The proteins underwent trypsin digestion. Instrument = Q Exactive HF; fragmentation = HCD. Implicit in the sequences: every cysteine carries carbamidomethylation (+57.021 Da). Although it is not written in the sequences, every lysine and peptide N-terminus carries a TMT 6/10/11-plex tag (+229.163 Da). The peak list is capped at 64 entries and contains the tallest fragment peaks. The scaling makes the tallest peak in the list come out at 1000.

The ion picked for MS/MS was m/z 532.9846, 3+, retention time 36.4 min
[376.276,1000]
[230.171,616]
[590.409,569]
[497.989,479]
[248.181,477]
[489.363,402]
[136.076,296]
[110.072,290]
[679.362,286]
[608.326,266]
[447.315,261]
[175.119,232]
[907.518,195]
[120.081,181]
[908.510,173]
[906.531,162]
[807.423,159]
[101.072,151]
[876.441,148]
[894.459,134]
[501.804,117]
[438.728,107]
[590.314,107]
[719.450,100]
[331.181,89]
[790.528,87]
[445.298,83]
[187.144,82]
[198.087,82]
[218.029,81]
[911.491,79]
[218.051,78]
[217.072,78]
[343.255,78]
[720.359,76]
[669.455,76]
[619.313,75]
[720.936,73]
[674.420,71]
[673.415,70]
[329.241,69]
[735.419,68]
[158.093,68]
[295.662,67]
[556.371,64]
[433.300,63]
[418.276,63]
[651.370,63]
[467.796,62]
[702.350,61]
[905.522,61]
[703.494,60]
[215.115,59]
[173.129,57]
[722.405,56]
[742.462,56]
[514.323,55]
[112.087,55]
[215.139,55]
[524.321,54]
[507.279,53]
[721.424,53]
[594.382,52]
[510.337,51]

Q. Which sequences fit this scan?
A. YGGTAQSLTLK (prob. 99%)

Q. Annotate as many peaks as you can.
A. 101.072 [imm. Q], 136.076 [imm. Y], 230.171 [whole tag], 376.276 [y1], 489.363 [y2], 507.279 [b3], 590.314 [b4-H2O], 590.409 [y3], 608.326 [b4], 651.370 [a5], 679.362 [b5], 703.494 [y4], 790.528 [y5], 807.423 [b6], 876.441 [b7-H2O], 894.459 [b7]